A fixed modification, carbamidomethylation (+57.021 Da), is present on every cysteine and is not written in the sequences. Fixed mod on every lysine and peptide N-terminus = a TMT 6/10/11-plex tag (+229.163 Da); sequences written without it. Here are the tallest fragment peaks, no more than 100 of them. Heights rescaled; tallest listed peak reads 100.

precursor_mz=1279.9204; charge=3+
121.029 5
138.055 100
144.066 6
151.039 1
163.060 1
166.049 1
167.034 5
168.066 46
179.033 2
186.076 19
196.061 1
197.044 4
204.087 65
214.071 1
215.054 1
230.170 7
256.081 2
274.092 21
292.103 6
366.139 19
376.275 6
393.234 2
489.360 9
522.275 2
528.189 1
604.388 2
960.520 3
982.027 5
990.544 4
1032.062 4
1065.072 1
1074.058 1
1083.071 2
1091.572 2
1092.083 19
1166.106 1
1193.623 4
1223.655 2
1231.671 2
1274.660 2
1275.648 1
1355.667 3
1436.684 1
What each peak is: [(376.275, "y1"), (489.360, "y2"), (604.388, "y3"), (960.520, "y6"), (1231.671, "y9"), (393.234, "b1"), (522.275, "b2"), (138.055, "HexNAc fragment oxonium"), (144.066, "HexNAc fragment oxonium"), (168.066, "HexNAc-2H2O oxonium"), (186.076, "HexNAc-H2O oxonium"), (204.087, "HexNAc oxonium"), (366.139, "HexHexNAc oxonium"), (528.189, "Hex2HexNAc oxonium"), (990.544, "Y0^2"), (1092.083, "Y1^2"), (1193.623, "Y2^2"), (1274.660, "Y3^2"), (1355.667, "Y4^2"), (1436.684, "Y5^2"), (230.170, "whole tag")]
Candidate: YENLSAINNQDIK plus an N-glycan near 1858 Da; its composition is open
Chance of being right: 0.90
Precursor neutral mass: 3836.739 Da

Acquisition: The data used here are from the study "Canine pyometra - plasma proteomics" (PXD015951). This sample is of Canis lupus familiaris origin. Recorded for this sample: material: blood plasma. The proteins were cleaved with trypsin. The data come from Q Exactive Plus.